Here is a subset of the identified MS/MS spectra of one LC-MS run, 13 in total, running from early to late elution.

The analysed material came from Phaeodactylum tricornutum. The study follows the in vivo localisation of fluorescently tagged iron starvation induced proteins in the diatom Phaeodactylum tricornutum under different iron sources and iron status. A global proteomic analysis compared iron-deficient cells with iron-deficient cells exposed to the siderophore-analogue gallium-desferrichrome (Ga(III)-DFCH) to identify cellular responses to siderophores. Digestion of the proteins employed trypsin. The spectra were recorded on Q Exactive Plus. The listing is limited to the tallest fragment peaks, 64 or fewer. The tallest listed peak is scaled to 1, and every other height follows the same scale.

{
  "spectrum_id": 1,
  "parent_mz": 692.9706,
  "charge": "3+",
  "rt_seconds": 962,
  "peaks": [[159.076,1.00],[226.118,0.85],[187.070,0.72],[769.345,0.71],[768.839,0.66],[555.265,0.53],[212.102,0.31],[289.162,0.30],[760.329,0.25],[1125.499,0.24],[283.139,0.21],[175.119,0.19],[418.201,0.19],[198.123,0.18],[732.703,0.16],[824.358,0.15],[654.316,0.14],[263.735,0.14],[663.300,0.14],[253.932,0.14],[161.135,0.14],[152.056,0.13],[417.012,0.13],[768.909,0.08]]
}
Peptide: DAEPQPNAEGANNDVHENR (0.99)
Assigned peaks:
175.119	y1 +R
289.162	y2 +N
418.201	y3 +E
555.265	y4 +H
769.345	y6 +DV
1125.499	y10
663.300	y12^2 +AE
768.839	y14^2 +PN
187.070	b2 +DA
760.329	y14-NH3^2
824.358	y15-NH3^2
159.076	a2
198.123	int(PQ-CO)
212.102	int(PN)
226.118	int(PQ)
283.139	int(PNA)

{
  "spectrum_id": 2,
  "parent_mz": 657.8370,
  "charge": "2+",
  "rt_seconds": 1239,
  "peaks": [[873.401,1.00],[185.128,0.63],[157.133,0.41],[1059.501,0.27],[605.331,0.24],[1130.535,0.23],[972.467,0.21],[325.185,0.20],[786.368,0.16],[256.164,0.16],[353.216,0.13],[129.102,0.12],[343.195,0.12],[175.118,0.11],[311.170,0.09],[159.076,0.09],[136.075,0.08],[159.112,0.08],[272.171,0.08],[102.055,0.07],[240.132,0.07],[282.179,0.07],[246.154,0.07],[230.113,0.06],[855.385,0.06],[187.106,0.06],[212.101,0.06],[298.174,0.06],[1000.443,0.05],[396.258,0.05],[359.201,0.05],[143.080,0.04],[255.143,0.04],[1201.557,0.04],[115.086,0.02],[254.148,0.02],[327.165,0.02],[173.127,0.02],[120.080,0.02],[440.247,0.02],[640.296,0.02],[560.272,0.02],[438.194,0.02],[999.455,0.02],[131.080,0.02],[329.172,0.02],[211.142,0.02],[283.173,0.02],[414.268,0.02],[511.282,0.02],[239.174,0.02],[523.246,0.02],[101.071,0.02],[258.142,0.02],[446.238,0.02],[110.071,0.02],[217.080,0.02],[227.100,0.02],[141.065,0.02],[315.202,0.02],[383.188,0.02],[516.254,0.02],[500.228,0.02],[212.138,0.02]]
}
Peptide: LAASVSEPNSSPR (0.99)
Assigned peaks:
175.118	y1 +R
272.171	y2 +P
359.201	y3 +S
446.238	y4 +S
560.272	y5 +N
786.368	y7 +EP
873.401	y8 +S
972.467	y9 +V
1059.501	y10 +S
1130.535	y11 +A
185.128	b2 +LA
256.164	b3 +A
343.195	b4 +S
255.143	y2-NH3
640.296	y6-NH3
855.385	y8-H2O
325.185	b4-H2O
511.282	b6-H2O
157.133	a2
315.202	a4
115.086	int(AA-CO)
131.080	int(AS-CO)
141.065	int(AS-H2O)
143.080	int(AA)
159.076	int(AS)
159.112	int(SV-CO)
187.106	int(SV)
212.101	int(PN)
217.080	int(SE)
227.100	int(EP)
230.113	int(AAS)
240.132	int(ASV-H2O)
258.142	int(ASV)
102.055	imm(E)

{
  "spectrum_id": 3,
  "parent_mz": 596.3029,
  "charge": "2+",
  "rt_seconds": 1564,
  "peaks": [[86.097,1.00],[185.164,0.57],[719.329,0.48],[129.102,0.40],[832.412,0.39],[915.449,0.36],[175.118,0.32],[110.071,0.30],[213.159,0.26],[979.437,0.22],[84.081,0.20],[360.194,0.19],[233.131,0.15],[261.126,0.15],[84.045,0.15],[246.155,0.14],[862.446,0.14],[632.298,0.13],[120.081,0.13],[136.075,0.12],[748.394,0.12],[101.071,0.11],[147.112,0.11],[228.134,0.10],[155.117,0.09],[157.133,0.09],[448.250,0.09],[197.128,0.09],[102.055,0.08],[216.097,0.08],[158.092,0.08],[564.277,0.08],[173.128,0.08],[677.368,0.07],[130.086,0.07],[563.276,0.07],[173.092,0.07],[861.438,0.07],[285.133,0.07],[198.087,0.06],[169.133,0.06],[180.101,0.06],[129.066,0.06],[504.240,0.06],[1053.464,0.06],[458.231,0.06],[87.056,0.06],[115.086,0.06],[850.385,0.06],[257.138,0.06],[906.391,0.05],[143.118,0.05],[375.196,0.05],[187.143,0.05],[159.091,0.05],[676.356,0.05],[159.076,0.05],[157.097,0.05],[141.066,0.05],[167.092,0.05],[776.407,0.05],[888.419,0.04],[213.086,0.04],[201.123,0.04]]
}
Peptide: VIM(ox)LSQEEAR (0.99)
Assigned peaks:
175.118	y1 +R
246.155	y2 +A
375.196	y3 +E
504.240	y4 +E
632.298	y5 +Q
719.329	y6 +S
832.412	y7 +L
213.159	b2 +VI
360.194	b3 +M(ox)
158.092	y1-NH3
915.449	y8-CH4SO
185.164	a2
173.128	int(LS-CO)
198.087	int(SQ-H2O)
201.123	int(LS)
216.097	int(SQ)
233.131	int(IM(ox)-CO)
261.126	int(IM(ox))
84.045	imm(E-H2O)
86.097	imm(L/I)
101.071	imm(Q)
102.055	imm(E)

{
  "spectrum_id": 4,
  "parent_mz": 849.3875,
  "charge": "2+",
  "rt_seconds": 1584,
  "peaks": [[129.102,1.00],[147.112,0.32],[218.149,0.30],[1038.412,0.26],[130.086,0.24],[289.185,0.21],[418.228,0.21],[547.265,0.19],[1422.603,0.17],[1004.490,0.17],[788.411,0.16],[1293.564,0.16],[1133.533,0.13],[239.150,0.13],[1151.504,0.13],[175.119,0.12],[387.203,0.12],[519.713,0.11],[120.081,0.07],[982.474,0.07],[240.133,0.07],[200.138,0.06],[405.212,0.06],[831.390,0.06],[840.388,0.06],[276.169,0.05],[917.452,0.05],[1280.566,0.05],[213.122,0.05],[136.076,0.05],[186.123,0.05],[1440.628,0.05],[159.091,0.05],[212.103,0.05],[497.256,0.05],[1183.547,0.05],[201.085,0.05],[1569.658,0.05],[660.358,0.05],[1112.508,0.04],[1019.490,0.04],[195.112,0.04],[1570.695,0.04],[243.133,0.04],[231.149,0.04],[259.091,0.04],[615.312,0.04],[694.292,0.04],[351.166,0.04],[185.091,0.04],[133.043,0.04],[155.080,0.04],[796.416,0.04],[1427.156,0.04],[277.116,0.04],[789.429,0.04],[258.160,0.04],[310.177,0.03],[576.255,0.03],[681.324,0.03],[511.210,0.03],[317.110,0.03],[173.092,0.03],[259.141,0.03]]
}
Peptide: KFEC(cam)ESEGAIEEAAK (0.99)
Assigned peaks:
147.112	y1 +K
218.149	y2 +A
289.185	y3 +A
418.228	y4 +E
547.265	y5 +E
660.358	y6 +I
788.411	y8 +GA
917.452	y9 +E
1004.490	y10 +S
1133.533	y11 +E
1293.564	y12 +C(cam)
1422.603	y13 +E
1569.658	y14 +F
276.169	b2 +KF
405.212	b3 +E
694.292	b5 +C(cam)E
1038.412	b9
519.713	b9^2
1151.504	b10 +I
576.255	b10^2
1280.566	b11 +E
129.102	y1-H2O
130.086	y1-NH3
200.138	y2-H2O
258.160	b2-H2O
259.141	b2-NH3
387.203	b3-H2O
511.210	b9-NH3^2
840.388	precursor-H2O^2
173.092	int(EA-CO)
201.085	int(EA)
243.133	int(IE)
259.091	int(EE)
277.116	int(FE)
120.081	imm(F)
133.043	imm(C(cam))

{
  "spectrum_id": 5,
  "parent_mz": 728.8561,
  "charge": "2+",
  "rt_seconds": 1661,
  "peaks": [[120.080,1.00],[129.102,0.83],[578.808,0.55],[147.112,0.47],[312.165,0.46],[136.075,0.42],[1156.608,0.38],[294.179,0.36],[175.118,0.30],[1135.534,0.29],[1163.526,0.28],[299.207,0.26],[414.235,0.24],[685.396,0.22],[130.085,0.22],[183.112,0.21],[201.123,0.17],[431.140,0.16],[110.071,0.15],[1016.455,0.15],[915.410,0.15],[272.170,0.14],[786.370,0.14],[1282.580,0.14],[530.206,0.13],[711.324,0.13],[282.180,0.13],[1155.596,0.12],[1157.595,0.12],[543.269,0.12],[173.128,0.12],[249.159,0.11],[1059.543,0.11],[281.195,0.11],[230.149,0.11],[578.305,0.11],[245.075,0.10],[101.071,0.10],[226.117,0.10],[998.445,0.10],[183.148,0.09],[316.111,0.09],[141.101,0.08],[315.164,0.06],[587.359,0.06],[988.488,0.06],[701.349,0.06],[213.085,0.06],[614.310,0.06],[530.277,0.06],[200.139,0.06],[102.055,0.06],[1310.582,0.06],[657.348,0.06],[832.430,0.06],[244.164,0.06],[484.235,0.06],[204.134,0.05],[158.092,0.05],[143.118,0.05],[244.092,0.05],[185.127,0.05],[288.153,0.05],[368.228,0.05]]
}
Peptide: VRDQTGEETFFK (0.90)
Assigned peaks:
147.112	y1 +K
294.179	y2 +F
786.370	b7
915.410	b8 +E
1016.455	b9 +T
1163.526	b10 +F
1310.582	b11 +F
129.102	y1-H2O
130.085	y1-NH3
998.445	b9-H2O
1135.534	a10
316.111	int(GEE)
101.071	imm(Q)
102.055	imm(E)
120.080	imm(F)

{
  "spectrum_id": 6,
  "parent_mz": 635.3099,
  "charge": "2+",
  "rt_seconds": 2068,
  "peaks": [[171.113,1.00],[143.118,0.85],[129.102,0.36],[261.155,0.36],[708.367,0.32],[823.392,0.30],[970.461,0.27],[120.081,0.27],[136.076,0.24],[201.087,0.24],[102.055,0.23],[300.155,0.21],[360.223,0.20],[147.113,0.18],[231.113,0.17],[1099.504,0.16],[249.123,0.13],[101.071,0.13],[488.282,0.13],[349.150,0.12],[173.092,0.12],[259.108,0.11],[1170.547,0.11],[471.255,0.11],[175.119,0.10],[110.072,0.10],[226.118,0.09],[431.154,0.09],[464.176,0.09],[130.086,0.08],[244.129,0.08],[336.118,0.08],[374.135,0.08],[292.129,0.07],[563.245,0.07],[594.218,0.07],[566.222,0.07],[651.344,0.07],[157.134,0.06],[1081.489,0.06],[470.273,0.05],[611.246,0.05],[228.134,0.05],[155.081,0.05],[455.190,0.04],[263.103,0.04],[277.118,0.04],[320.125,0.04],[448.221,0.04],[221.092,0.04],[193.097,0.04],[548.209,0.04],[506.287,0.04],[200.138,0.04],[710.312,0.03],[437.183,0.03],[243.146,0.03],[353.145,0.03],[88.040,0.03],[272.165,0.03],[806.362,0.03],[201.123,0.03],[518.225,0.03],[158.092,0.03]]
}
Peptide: VAEFDGYQVNK (0.99)
Assigned peaks:
147.113	y1 +K
261.155	y2 +N
360.223	y3 +V
488.282	y4 +Q
651.344	y5 +Y
708.367	y6 +G
823.392	y7 +D
970.461	y8 +F
1099.504	y9 +E
1170.547	y10 +A
171.113	b2 +VA
300.155	b3 +E
129.102	y1-H2O
130.086	y1-NH3
243.146	y2-H2O
244.129	y2-NH3
470.273	y4-H2O
471.255	y4-NH3
806.362	y7-NH3
1081.489	y9-H2O
143.118	a2
173.092	int(AE-CO)
193.097	int(GY-CO)
200.138	int(QV-CO)
201.087	int(AE)
221.092	int(GY)
228.134	int(QV)
249.123	int(EF-CO)
259.108	int(EF-H2O)
263.103	int(FD)
277.118	int(EF)
292.129	int(YQ)
320.125	int(FDG)
336.118	int(DGY)
349.150	int(GYQ)
448.221	int(GYQV)
464.176	int(DGYQ)
88.040	imm(D)
101.071	imm(Q)
102.055	imm(E)
120.081	imm(F)
136.076	imm(Y)

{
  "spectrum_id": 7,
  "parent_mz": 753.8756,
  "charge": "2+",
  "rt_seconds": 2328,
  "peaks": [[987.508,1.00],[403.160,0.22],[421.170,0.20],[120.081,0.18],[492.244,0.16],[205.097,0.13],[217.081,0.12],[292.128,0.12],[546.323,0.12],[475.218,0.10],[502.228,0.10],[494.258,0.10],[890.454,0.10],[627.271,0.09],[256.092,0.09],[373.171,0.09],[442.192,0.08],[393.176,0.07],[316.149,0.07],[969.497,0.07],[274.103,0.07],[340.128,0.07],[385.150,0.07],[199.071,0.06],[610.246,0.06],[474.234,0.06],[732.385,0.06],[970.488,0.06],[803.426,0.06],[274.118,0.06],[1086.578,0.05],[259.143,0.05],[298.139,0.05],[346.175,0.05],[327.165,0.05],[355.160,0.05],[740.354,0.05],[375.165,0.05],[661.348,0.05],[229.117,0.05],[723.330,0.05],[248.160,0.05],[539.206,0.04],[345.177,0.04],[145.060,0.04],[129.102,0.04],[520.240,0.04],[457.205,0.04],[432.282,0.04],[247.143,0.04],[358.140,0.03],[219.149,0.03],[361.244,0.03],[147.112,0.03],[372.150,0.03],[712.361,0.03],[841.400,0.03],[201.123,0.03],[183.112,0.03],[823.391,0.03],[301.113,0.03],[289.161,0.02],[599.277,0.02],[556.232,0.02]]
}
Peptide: FGSEVPSAADNALTK (0.99)
Assigned peaks:
147.112	y1 +K
248.160	y2 +T
361.244	y3 +L
432.282	y4 +A
546.323	y5 +N
661.348	y6 +D
732.385	y7 +A
803.426	y8 +A
890.454	y9 +S
987.508	y10 +P
494.258	y10^2
1086.578	y11 +V
205.097	b2 +FG
292.128	b3 +S
421.170	b4 +E
520.240	b5 +V
129.102	y1-H2O
969.497	y10-H2O
970.488	y10-NH3
274.118	b3-H2O
403.160	b4-H2O
502.228	b5-H2O
599.277	b6-H2O
393.176	a4
492.244	a5
145.060	int(GS)
199.071	int(SE-H2O)
201.123	int(EV-CO)
217.081	int(SE)
229.117	int(EV)
256.092	int(GSE-H2O)
274.103	int(GSE)
298.139	int(SEV-H2O)
301.113	int(ADN)
316.149	int(SEV)
327.165	int(PSAA)
372.150	int(AADN)
373.171	int(GSEV)
442.192	int(PSAAD)
556.232	int(PSAADN)
120.081	imm(F)

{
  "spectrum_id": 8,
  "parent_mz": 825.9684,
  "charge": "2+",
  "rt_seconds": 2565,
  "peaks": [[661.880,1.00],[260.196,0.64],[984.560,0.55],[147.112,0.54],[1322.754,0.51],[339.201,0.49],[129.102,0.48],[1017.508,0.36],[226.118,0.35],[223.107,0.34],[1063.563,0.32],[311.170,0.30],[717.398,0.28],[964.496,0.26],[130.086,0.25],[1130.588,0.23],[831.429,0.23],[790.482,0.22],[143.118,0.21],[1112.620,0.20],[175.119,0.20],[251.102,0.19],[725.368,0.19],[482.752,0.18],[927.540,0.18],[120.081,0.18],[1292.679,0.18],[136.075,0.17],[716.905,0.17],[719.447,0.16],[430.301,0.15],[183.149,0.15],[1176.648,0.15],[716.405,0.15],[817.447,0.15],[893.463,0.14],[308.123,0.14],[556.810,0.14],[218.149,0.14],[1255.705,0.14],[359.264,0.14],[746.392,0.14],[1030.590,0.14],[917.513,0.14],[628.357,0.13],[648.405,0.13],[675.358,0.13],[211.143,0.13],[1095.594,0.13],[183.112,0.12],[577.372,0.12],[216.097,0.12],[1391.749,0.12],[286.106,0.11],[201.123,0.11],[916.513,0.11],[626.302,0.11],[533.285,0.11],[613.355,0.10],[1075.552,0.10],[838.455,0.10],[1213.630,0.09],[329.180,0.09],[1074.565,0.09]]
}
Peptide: LSQPLQGHAAAFAVLK (0.99)
Assigned peaks:
147.112	y1 +K
260.196	y2 +L
359.264	y3 +V
430.301	y4 +A
577.372	y5 +F
648.405	y6 +A
719.447	y7 +A
790.482	y8 +A
927.540	y9 +H
984.560	y10 +G
1112.620	y11 +Q
556.810	y11^2
613.355	y12^2 +L
1322.754	y13 +P
661.880	y13^2
201.123	b2 +LS
329.180	b3 +Q
1074.565	b11
1292.679	b13 +FA
1391.749	b14 +V
129.102	y1-H2O
130.086	y1-NH3
1095.594	y11-NH3
717.398	y14-NH3^2
183.112	b2-H2O
311.170	b3-H2O
817.447	precursor-NH3^2
183.149	int(PL-CO)
211.143	int(PL)
216.097	int(SQ)
226.118	int(QP)
339.201	int(QPL)
533.285	int(PLQGH)
120.081	imm(F)
Another precursor seems to contribute: DSTAM(ox)LWDLNEGKR (2+), giving y1 175.119, y6 716.405, y7 831.429, y8 1017.508, y9 1130.588

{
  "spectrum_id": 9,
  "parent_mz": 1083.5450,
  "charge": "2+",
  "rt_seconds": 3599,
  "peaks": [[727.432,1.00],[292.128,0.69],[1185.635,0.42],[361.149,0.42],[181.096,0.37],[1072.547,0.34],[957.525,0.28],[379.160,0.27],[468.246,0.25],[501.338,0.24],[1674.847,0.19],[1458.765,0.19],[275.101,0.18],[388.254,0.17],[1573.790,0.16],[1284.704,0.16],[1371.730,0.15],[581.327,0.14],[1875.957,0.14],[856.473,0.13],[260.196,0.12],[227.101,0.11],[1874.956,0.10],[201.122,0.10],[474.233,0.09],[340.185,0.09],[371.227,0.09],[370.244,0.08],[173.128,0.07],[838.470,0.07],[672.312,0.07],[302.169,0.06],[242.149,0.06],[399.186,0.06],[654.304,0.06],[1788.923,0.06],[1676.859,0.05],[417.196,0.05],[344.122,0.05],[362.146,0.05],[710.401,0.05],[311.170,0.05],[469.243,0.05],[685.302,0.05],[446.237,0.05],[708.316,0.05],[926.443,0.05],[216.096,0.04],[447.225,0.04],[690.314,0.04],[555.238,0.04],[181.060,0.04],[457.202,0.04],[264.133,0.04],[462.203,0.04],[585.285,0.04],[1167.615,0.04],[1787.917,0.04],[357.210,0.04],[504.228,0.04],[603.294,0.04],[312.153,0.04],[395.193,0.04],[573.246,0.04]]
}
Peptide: YQSLTDSSVLDTEPELQIK (0.99)
Assigned peaks:
260.196	y2 +IK
388.254	y3 +Q
501.338	y4 +L
727.432	y6 +PE
856.473	y7 +E
957.525	y8 +T
1072.547	y9 +D
1185.635	y10 +L
1284.704	y11 +V
1371.730	y12 +S
1458.765	y13 +S
1573.790	y14 +D
1674.847	y15 +T
1787.917	y16 +L
1874.956	y17 +S
292.128	b2 +YQ
379.160	b3 +S
708.316	b6 +LTD
370.244	y3-H2O
371.227	y3-NH3
710.401	y6-NH3
838.470	y7-H2O
1167.615	y10-H2O
275.101	b2-NH3
361.149	b3-H2O
474.233	b4-H2O
264.133	a2
173.128	int(SL-CO)
201.122	int(SL)
216.096	int(QS)
227.101	int(EP)
242.149	int(LQ)
302.169	int(SLT)
340.185	int(PEL)
417.196	int(SLTD)
468.246	int(PELQ)
581.327	int(PELQI)
1788.923	y16+i
1875.957	y17+i

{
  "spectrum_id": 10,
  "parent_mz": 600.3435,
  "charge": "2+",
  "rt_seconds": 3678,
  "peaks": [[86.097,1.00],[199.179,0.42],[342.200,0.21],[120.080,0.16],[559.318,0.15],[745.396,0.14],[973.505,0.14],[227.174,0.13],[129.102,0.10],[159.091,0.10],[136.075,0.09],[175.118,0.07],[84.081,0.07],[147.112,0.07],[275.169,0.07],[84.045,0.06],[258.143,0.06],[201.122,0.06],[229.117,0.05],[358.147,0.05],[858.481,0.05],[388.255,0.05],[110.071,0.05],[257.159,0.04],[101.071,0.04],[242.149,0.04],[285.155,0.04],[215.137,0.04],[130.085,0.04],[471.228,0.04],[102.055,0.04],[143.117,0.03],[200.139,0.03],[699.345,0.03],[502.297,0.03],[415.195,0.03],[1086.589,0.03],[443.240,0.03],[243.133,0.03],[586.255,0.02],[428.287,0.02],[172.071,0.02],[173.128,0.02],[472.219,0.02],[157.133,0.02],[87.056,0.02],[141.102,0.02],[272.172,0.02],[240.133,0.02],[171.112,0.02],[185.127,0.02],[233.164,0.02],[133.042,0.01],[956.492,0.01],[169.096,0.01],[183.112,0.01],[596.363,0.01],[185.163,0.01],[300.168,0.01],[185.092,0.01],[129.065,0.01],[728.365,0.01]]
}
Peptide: LLDLWGNIQK (0.99)
Assigned peaks:
147.112	y1 +K
275.169	y2 +Q
388.255	y3 +I
502.297	y4 +N
559.318	y5 +G
745.396	y6 +W
858.481	y7 +L
973.505	y8 +D
1086.589	y9 +L
227.174	b2 +LL
342.200	b3 +D
129.102	y1-H2O
130.085	y1-NH3
257.159	y2-H2O
258.143	y2-NH3
728.365	y6-NH3
199.179	a2
172.071	int(GN)
201.122	int(LD-CO)
229.117	int(LD)
242.149	int(IQ)
272.172	int(LW-CO)
285.155	int(GNI)
300.168	int(LW)
358.147	int(WGN)
415.195	int(DLW)
472.219	int(DLWG)
84.045	imm(Q-NH3)
84.081	imm(K-NH3)
86.097	imm(L/I)
87.056	imm(N)
101.071	imm(Q)
159.091	imm(W)

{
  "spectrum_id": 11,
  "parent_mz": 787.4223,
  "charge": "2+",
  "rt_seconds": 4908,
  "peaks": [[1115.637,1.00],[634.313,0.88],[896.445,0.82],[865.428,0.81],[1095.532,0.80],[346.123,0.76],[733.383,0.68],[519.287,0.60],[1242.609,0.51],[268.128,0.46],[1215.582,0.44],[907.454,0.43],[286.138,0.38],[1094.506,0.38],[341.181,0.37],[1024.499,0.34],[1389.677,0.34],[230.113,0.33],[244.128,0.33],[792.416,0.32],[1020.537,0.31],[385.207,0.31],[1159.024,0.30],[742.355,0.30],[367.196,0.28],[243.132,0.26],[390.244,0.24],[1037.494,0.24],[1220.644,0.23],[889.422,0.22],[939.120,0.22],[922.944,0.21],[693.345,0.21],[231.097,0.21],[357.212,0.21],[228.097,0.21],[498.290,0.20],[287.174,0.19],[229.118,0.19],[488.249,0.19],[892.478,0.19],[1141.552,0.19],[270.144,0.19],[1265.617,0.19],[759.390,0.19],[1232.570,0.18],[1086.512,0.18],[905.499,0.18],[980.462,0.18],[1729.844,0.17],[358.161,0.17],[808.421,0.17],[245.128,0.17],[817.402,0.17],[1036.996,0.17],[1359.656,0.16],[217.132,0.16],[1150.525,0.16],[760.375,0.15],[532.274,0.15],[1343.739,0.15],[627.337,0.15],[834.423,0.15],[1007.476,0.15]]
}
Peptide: TEDLPLIVFANWR (0.90)
Assigned peaks:
693.345	y5
792.416	y6 +V
905.499	y7 +I
1115.637	y9 +PL
1343.739	y11 +DL
231.097	b2 +TE
346.123	b3 +D
Another precursor seems to contribute: AIFPSTVLEDLDDPDKFFAQYVDESKR (4+), giving y3 390.244, y4 519.287, y5 634.313, y6 733.383, y7 896.445, y8 1024.499, y10 1242.609, y11 1389.677, y14 1729.844

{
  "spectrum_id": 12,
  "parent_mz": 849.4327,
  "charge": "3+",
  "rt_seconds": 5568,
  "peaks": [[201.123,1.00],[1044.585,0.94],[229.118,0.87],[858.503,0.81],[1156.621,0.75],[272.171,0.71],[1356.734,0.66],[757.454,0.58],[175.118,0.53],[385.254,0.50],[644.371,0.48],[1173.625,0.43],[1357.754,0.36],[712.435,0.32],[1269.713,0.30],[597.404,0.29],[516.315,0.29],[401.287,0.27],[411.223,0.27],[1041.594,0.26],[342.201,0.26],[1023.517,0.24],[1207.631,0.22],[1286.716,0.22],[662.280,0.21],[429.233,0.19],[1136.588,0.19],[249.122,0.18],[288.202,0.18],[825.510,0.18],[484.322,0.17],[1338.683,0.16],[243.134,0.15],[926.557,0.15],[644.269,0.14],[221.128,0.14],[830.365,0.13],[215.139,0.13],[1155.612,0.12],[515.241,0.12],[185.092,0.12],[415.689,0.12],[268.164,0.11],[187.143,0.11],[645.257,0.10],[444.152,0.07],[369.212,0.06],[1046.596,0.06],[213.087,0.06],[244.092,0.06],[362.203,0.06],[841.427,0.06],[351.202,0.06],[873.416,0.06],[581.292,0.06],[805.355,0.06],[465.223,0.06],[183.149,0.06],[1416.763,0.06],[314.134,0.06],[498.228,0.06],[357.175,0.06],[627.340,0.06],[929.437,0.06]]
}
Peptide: TVENAM(ox)PAVTTELEWTIQDLLR (0.99)
Assigned peaks:
175.118	y1 +R
288.202	y2 +L
401.287	y3 +L
516.315	y4 +D
644.371	y5 +Q
757.454	y6 +I
858.503	y7 +T
1044.585	y8 +W
1173.625	y9 +E
1286.716	y10 +L
201.123	b2 +TV
515.241	b5 +ENA
662.280	b6 +M(ox)
830.365	b8 +PA
929.437	b9 +V
627.340	y5-NH3
1155.612	y9-H2O
644.269	b6-H2O
645.257	b6-NH3
187.143	int(TI-CO)
215.139	int(TI)
229.118	int(VE)
243.134	int(EL)
244.092	int(EN)
268.164	int(PAV)
342.201	int(DLL)
357.175	int(IQD)
369.212	int(PAVT)

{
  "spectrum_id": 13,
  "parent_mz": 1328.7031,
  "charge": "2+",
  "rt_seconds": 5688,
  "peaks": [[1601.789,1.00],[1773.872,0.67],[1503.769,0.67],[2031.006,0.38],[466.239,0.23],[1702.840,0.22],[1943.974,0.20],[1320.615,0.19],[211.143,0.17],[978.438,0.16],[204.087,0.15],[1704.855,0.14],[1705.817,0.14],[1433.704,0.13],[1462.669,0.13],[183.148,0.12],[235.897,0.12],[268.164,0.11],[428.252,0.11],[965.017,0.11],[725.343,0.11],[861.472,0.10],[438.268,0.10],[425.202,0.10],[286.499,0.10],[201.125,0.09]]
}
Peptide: VVSLGVASGIATPALSAALSYFDQYR (0.90)
Assigned peaks:
466.239	y3 +QYR
1320.615	y11
1433.704	y12 +L
1601.789	y14 +PA
1702.840	y15 +T
1773.872	y16 +A
1943.974	y18 +GI
2031.006	y19 +S
268.164	b3-H2O
438.268	b5-H2O